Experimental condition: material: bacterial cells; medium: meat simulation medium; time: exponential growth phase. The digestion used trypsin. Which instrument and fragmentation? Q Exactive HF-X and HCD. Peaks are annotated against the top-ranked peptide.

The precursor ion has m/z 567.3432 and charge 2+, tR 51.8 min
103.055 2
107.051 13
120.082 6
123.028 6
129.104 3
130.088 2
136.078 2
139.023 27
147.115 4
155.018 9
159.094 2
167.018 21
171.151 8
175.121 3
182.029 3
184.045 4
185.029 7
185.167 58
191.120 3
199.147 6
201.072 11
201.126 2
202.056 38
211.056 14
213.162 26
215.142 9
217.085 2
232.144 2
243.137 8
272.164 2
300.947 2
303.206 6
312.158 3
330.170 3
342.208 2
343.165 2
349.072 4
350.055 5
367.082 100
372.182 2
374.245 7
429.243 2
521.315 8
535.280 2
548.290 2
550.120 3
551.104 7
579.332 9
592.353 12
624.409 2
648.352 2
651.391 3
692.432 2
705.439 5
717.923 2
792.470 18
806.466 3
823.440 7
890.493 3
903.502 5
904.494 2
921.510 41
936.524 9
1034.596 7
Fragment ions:
- 120.082: imm. F
- 129.104: y(1)-H2O
- 130.088: y(1)-NH3
- 147.115: y(1)
- 185.167: a(2)
- 213.162: b(2)
- 272.164: internal SLA
- 303.206: y(3)
- 312.158: internal LES-H2O
- 330.170: internal LES
- 342.208: b(3)
- 374.245: y(4)
- 429.243: b(4)
- 521.315: y(5)
- 592.353: y(6)
- 705.439: y(7)
- 792.470: y(8)
- 903.502: y(9)-H2O
- 904.494: y(9)-NH3
- 921.510: y(9)
- 1034.596: y(10)
Peptide: VLESLAFAGVK
ID confidence: 90%
Alternative assignments: nothing close
Mass error: +19.9 ppm
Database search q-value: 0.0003
Order taken from the database: G9-V10